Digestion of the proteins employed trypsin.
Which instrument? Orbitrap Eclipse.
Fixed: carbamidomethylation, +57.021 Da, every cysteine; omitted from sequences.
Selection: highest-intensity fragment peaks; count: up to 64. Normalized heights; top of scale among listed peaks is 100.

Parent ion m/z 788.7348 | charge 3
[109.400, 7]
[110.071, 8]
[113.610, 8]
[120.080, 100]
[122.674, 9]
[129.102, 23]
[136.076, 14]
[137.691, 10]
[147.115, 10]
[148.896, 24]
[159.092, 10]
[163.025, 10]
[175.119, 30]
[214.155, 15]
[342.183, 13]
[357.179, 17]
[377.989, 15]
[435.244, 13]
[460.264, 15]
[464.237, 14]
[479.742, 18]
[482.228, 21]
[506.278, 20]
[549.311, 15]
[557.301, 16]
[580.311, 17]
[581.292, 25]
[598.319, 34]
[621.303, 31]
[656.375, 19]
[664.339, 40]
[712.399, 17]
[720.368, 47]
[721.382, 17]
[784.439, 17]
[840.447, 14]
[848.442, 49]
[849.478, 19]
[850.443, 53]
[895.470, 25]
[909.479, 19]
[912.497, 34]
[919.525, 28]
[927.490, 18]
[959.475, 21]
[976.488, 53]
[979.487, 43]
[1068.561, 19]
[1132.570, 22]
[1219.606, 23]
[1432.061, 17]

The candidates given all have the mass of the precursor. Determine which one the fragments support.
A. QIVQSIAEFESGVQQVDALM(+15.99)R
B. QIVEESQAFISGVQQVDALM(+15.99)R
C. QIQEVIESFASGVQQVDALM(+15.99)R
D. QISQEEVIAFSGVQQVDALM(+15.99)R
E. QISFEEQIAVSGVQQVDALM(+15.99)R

It is C, QIQEVIESFASGVQQVDALM(+15.99)R. The number of matched b and y ions is 9 for A, 9 for B, 12 for C, 10 for D and 9 for E.

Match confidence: near certain
Marked peaks: y1 175.119 | y3 435.244 | y4 506.278 | y5 621.303 | y6 720.368 | y7 848.442 | y8 976.488 | y10 1132.570 | y11 1219.606 | b5 598.319 | b7 840.447 | b8 927.490 | y5-CH4SO 557.301 | y6-CH4SO 656.375 | y8-CH4SO 912.497 | y8-NH3 959.475 | y8-H2O²⁺ 479.742 | b4-NH3 482.228 | b5-H2O 580.311 | b5-NH3 581.292 | b8-H2O 909.479 | a2 214.155 | internal-QEV 357.179 | F immonium 120.080